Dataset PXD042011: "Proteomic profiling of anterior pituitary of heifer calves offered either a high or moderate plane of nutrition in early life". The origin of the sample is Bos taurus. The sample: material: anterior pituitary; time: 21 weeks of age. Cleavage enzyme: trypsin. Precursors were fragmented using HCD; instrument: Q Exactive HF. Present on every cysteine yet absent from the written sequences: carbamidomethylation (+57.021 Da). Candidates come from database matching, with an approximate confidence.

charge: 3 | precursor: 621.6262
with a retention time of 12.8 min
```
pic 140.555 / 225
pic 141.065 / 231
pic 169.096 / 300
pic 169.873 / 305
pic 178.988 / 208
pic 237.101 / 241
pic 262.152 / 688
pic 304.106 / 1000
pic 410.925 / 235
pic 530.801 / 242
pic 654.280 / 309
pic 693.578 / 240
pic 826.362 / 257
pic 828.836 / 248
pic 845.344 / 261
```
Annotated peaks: y2 at 262.152; y6 at 654.280; y8 at 826.362
Plausible peptides:
1) RLHDEKEETAGGYDSR (confidence 60%)
Observed mass: 1861.857 Da